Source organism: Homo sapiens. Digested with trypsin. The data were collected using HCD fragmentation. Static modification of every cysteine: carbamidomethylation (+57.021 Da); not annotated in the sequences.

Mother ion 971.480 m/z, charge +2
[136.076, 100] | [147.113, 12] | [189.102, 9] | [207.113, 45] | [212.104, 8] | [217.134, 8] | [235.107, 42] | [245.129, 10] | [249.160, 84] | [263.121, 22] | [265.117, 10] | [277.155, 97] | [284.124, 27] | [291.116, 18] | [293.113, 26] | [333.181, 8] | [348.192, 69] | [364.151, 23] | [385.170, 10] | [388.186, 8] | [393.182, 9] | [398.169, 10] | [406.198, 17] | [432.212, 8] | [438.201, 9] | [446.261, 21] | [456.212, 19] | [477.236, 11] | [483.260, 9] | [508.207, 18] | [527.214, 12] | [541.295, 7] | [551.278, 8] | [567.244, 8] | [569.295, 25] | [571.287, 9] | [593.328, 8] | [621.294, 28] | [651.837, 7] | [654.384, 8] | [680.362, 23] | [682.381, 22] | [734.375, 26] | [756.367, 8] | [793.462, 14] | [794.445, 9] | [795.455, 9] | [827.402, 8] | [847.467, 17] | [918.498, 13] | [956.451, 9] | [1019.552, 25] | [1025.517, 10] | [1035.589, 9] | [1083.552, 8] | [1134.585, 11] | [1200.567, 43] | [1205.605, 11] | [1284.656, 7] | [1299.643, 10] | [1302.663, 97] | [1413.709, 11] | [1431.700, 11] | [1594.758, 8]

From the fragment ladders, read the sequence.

The precursor ion (m/z 971.480, charge 2+) has a neutral mass of 1940.945 Da.

y series from the C-terminal end, starting value H2O + H+ (19.018):
y1 147.113: +128.095 = K
y3 393.182: +246.069 = a gap that fits D + M (order open)
y4 508.207: +115.025 = D
y5 621.294: +113.087 = L/I
y6 734.375: +113.081 = L/I
y7 847.467: +113.092 = L/I
y8 918.498: +71.031 = A
y9 1019.552: +101.054 = T
y10 1134.585: +115.033 = D
y11 1205.605: +71.020 = A
y12 1302.663: +97.058 = P
y13 1431.700: +129.037 = E
y14 1594.758: +163.058 = Y
Between the last y ion and the whole peptide (MH+): 347.19 = a stretch of undetermined residues

b ions, from the N-terminus, starting at a proton (1.007):
b2 277.155: +276.148 = a gap that fits L/I + Y (order open)
b3 348.192: +71.037 = A

Sequence with mass gaps: [gap 276.148]AYEPADTALLLD[gap 246.069]K. L = Leu or Ile.

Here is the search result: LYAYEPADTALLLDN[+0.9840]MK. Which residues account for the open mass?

276.148 = LY (calculated 276.147)
246.069 = N[+0.9840]M (calculated 246.067)
The whole peptide comes to 1940.944 Da, against 1940.945 measured.

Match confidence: 99%
Peak assignments:
- imm(Y), 136.076
- y1, 147.113
- YA-28 internal, 207.113
- YA internal, 235.107
- a2, 249.160
- YE-28 internal, 265.117
- b2, 277.155
- PAD internal, 284.124
- YE internal, 293.113
- b3, 348.192
- AYE internal, 364.151
- PADT internal, 385.170
- y3, 393.182
- YAY internal, 398.169
- PADTA internal, 456.212
- y4, 508.207
- YAYE internal, 527.214
- PADTAL internal, 569.295
- y5, 621.294
- y12^2+, 651.837
- y6, 734.375
- y7, 847.467
- y8, 918.498
- y9, 1019.552
- y10, 1134.585
- y11, 1205.605
- y12-18, 1284.656
- y12, 1302.663
- y13-18, 1413.709
- y13, 1431.700
- y14, 1594.758